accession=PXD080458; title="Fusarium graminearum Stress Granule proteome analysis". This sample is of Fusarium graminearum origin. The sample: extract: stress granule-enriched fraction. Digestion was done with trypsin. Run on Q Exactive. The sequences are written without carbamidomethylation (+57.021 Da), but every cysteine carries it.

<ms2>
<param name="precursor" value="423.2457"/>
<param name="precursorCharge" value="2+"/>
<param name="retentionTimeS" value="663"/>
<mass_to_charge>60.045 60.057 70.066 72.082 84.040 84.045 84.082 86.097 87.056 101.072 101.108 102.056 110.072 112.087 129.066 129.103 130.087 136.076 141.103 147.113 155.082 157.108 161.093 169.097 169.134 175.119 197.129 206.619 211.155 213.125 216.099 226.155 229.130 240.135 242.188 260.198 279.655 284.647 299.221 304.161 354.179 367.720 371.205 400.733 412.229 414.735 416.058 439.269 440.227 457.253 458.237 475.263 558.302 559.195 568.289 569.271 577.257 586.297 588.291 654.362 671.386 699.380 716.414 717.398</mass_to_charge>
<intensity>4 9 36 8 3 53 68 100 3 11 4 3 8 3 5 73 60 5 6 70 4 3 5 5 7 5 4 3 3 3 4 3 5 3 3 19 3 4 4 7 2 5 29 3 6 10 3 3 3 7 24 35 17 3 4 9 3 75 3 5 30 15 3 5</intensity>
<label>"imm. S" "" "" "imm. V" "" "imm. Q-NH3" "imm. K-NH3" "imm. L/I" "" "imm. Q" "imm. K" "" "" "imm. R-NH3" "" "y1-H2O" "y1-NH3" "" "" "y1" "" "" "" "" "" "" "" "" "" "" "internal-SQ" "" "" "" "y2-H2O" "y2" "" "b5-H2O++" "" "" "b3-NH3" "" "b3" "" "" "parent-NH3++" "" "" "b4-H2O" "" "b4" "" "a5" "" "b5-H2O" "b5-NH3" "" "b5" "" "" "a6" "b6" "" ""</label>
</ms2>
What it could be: {"RVDSQLK": "95%"}
Modifications: none | Theoretical neutral mass: 844.4767 Da | Error: +0.2 ppm | Intensity explained: 75% | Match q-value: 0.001 | From protein: Aspartate aminotransferase (FUG_LOCUS296850, A0A4U9FAG3) | Residues the ladder does not order: R1-D3